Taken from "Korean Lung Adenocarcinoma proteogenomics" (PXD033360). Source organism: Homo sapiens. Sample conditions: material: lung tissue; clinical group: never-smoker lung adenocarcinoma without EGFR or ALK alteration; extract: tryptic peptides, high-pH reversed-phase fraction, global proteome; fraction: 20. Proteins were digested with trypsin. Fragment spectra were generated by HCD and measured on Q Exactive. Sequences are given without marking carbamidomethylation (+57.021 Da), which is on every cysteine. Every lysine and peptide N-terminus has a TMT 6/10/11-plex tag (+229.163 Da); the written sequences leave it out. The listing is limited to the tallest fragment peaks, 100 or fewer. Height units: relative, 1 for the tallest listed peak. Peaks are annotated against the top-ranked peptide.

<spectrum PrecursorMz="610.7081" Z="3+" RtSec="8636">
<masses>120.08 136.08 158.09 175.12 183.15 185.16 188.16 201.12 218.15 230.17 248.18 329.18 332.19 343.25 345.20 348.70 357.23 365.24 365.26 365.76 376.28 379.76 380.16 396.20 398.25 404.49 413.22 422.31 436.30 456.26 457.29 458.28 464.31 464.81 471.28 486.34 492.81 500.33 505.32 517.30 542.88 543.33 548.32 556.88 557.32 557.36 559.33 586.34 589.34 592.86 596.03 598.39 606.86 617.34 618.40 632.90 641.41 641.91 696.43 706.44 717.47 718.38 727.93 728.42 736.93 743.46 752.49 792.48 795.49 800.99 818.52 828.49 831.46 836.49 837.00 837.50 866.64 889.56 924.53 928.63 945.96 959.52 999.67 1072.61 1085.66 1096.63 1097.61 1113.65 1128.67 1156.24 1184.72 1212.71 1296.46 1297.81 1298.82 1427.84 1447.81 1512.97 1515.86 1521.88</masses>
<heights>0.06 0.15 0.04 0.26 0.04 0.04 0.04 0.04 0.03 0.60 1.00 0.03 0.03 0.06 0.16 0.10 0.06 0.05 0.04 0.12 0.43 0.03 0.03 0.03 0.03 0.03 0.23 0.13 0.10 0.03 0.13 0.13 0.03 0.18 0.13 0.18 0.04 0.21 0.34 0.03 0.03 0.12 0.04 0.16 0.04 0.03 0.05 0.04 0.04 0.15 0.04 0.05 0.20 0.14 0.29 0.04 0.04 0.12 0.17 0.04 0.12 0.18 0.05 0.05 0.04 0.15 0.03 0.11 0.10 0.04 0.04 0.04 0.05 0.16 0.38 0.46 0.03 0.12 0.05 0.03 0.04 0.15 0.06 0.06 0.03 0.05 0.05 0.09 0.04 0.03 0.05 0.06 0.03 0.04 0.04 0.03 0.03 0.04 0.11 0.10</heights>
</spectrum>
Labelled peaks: y1 = 376.28, y2 = 505.32, y3 = 618.40, y4 = 717.47, y5 = 818.52, y6 = 889.56, y8++ = 559.33, y11++ = 743.46, b1 = 345.20, b2 = 458.28, b3 = 557.36, b4++ = 357.23, b6++ = 471.28, b8 = 1113.65, b8++ = 557.32, b9 = 1212.71, b9++ = 606.86, b11++ = 727.93, b4-NH3 = 696.43, b5-NH3 = 795.49, b5-NH3++ = 398.25, b6-NH3 = 924.53, b8-NH3 = 1096.63, b8-H2O++ = 548.32, a9 = 1184.72, cleaved tag = 230.17, b11++ isotope = 728.42
Possible sequences: {"DLVRVEATVIEK": 0.99}
Modifications: only the fixed ones; Molecular formula: C76[13C]8H146N18[15N]2O24; Precursor mass error: -0.2 ppm; Matched intensity: 34%; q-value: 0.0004; Taxon: Homo sapiens; Neutral mass: 1829.102 Da; Stretches of unproven order: V5-E6